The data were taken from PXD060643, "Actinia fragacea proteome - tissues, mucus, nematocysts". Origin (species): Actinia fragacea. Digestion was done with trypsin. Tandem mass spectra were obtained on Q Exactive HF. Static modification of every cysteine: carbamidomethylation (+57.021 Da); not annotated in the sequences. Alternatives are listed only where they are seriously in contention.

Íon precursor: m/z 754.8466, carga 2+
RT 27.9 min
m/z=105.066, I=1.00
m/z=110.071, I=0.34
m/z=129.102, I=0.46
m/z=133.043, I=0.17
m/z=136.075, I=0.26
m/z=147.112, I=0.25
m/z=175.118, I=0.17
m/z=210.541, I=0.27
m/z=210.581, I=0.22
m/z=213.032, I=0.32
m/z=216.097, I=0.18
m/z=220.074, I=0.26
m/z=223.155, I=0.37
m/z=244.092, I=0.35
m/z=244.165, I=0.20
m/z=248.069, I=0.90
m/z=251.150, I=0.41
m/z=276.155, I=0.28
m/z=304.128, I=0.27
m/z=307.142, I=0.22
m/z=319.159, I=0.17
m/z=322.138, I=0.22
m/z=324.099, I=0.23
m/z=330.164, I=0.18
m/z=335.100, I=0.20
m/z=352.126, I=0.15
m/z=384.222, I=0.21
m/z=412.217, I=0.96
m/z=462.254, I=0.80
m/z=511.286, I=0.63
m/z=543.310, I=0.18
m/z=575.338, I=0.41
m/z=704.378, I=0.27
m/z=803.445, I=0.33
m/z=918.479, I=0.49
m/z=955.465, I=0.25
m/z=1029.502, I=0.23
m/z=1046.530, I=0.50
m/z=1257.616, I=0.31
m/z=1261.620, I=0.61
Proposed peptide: SCSQQDVEISVEK (prob. 99%)
Intensity explained: 45%
Bond coverage: 10 of 12
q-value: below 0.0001
Order not shown by the fragments: S1-C2, S10-V11
Peak annotations: 147.11 (y1), 276.16 (y2), 462.25 (y4), 575.34 (y5), 704.38 (y6), 803.45 (y7), 918.48 (y8), 1046.53 (y9), 1261.62 (y11), 248.07 (b2), 335.10 (b3), 129.10 (y1-H2O), 1029.50 (y9-NH3), 220.07 (a2), 330.16 (int. EIS), 133.04 (imm(C(cam)))